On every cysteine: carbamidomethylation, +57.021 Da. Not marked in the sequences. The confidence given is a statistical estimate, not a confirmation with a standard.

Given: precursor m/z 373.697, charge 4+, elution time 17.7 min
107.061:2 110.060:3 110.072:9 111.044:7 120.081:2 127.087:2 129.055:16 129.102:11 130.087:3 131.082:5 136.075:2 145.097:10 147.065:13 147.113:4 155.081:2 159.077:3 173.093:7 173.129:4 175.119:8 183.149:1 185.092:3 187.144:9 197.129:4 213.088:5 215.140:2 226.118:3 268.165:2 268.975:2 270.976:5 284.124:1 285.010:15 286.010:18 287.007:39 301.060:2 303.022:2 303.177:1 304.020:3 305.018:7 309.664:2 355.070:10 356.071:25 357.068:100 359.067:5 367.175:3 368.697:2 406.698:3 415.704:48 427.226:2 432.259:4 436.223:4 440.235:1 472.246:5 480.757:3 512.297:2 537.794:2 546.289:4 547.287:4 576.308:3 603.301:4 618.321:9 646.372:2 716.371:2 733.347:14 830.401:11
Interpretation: SATASPQLSHHSLR (90%)
Calculated mass: 1490.7590 Da
Share of listed intensity explained: 7%
Backbone bonds with an ion: 5 of 13
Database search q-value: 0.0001
Protein match: Isoform 3 of Sorbin and SH3 domain-containing protein 1 (SORBS1, Q9BX66-3)
Protein's organism: Homo sapiens
Neutral mass: 1490.759 Da
Peak assignments:
175.119,y1+
512.297,y4+
368.697,y6++
537.794,y9++
159.077,b2+
480.757,y8-NH3++
131.082,a2+
110.072,imm. H

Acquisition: The study covers Homo sapiens and Mus musculus. Sample details: strain: hiPSC-derived induced neurons; material: induced neurons; time: 3 weeks; extract: postsynaptic density fraction. Proteins were digested with trypsin. Note that the data were acquired on Q Exactive with HCD fragmentation.